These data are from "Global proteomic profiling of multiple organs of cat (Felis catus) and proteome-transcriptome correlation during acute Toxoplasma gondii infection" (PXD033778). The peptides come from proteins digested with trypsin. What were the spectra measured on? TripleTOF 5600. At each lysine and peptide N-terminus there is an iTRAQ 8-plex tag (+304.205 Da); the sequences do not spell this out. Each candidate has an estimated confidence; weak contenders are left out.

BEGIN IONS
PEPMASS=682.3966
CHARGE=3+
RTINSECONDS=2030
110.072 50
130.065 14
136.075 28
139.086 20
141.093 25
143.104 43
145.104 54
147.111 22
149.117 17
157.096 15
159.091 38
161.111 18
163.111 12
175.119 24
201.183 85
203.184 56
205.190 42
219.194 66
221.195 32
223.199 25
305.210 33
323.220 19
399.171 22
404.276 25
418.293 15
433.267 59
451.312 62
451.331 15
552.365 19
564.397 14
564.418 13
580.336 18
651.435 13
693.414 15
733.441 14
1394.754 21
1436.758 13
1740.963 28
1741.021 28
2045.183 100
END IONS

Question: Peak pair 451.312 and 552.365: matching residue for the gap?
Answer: The match is threonine (T): gap 101.053, residue mass 101.048.

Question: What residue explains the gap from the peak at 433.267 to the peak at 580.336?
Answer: It works out to 147.069, which fits phenylalanine (F) (residue mass 147.068).

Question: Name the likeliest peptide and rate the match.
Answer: {"QFLFRPWDVTK": "99%"}

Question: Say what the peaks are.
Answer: 159.091 -> imm(W) | 305.210 -> whole tag | 433.267 -> b1+ | 451.312 -> y1+ | 552.365 -> y2+ | 580.336 -> b2+ | 651.435 -> y3+ | 693.414 -> b3+ | 733.441 -> y9++ | 1394.754 -> b8+ | 2045.183 -> parent+

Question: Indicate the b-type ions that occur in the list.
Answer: b1, b2, b3 and b8.

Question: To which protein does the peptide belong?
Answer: Ubiquitin-like modifier-activating enzyme 1 (UBA1, A0ABI7WAR7), residues 530 to 540 (not unique: other genes encoding it, 2).